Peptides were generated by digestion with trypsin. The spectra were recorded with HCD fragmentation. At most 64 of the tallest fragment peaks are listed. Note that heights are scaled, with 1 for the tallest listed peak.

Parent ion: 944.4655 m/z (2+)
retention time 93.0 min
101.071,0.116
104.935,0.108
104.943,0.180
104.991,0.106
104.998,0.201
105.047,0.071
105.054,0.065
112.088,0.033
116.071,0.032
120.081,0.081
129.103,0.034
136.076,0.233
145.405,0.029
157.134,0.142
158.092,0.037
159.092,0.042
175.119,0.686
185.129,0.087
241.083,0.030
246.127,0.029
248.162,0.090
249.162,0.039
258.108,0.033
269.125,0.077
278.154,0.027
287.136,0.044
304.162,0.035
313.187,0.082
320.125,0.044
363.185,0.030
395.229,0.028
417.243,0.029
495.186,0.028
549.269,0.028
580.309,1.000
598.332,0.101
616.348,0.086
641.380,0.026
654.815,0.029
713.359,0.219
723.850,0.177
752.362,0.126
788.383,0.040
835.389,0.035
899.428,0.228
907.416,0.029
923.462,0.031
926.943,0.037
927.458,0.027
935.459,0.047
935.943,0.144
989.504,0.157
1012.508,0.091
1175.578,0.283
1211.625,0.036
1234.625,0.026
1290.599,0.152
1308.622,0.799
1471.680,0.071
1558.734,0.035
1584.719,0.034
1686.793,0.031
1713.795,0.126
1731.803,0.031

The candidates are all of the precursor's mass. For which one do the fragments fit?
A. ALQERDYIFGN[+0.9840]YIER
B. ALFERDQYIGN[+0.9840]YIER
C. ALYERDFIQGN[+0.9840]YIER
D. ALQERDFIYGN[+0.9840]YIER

The peptide is ALQERDYIFGN[+0.9840]YIER (A). Matched ions (b and y): 20 for A, 10 for B, 10 for C and 17 for D.

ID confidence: very strong, 99%
What each peak is: {"Q immonium": 101.07, "R-NH3 immonium": 112.09, "F immonium": 120.08, "Y immonium": 136.08, "a(2)": 157.13, "y(1)-NH3": 158.09, "y(1)": 175.12, "b(2)": 185.13, "internal QE": 258.11, "y(2)-NH3": 287.14, "y(2)": 304.16, "b(3)": 313.19, "internal FGN[+0.9840]": 320.13, "y(3)": 417.24, "y(4)": 580.31, "b(5)": 598.33, "b(11)²⁺": 654.82, "b(6)": 713.36, "y(11)²⁺": 723.85, "y(6)": 752.36, "y(12)²⁺": 788.38, "y(7)": 899.43, "precursor-H2O²⁺": 935.46, "precursor-NH3²⁺": 935.94, "b(8)": 989.50, "y(8)": 1012.51, "y(9)": 1175.58, "y(10)": 1290.60, "b(11)": 1308.62, "b(12)": 1471.68, "y(12)-NH3": 1558.73, "y(13)-NH3": 1686.79, "b(14)": 1713.80}